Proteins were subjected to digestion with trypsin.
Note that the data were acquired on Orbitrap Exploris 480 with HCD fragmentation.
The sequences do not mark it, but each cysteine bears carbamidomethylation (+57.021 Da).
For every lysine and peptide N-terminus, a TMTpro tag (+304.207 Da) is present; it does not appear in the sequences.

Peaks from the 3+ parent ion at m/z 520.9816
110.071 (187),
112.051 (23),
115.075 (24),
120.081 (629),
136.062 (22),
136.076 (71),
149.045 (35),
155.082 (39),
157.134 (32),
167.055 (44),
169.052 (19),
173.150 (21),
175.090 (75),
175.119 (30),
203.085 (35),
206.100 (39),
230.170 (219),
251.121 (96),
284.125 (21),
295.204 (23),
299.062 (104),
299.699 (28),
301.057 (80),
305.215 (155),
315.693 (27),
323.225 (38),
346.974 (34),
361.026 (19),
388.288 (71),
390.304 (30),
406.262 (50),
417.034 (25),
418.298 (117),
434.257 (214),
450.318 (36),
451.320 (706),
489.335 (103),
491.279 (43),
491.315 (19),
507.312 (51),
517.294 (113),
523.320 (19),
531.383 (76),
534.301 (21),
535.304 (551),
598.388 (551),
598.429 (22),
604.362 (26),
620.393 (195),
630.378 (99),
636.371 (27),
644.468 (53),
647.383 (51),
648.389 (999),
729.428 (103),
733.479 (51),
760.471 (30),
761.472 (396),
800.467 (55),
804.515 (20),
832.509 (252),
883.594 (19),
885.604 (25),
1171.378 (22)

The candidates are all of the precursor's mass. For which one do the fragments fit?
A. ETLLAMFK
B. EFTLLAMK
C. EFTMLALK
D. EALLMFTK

ETLLAMFK, choice A. How many b and y ions match? 10 for A, 2 for B, 2 for C and 2 for D.

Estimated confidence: 99%
Explained peaks: {"y1": 451.320, "y2": 598.388, "y2++": 299.699, "y3": 729.428, "y4": 800.467, "b1": 434.257, "b2": 535.304, "b3": 648.389, "b4": 761.472, "b5": 832.509, "b2-H2O": 517.294, "b3-H2O": 630.378, "a1": 406.262, "a2": 507.312, "a3": 620.393, "a4": 733.479, "a5": 804.515, "internal-AM-CO": 175.090, "internal-AM": 203.085, "imm F": 120.081, "cleaved tag": 305.215}